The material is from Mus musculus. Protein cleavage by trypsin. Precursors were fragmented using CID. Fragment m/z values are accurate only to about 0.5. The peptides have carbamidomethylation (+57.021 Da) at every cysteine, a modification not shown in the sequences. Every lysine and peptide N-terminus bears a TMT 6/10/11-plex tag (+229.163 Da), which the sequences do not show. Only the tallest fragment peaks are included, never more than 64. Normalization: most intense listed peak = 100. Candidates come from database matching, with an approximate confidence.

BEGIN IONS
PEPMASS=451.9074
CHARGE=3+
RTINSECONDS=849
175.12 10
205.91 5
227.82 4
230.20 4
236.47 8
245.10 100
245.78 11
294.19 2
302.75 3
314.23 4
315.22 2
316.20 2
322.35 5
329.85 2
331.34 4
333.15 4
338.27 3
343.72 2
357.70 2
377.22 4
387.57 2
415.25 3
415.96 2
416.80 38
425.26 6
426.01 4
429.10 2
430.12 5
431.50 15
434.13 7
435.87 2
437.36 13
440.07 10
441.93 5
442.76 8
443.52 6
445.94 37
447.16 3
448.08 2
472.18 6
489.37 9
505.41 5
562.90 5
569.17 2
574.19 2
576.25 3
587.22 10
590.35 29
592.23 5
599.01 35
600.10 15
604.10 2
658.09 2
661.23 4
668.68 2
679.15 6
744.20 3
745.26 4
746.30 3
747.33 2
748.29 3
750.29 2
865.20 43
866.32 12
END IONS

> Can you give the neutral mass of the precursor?
Neutral mass = 3 × (m/z − 1.00728) = 1352.700 Da.

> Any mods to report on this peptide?
No modification to report.

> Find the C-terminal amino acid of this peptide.
Arginine, i.e. R.

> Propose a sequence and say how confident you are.
#1 FAGSSADGTRR	99%

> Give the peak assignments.
mz,ion
245.10,y4++
865.20,b7+
445.94,precursor-H2O+++
590.35,b10++
866.32,b7+ iso1
175.12,y1+
587.22,y5-NH3+
489.37,y10++ or y4+
679.15,b5+
425.26,y8++
472.18,y4-NH3+
505.41,b3+
592.23,b4+
377.22,b1+
338.27,y6++
604.10,y5+
574.19,b4-H2O+
750.29,b6+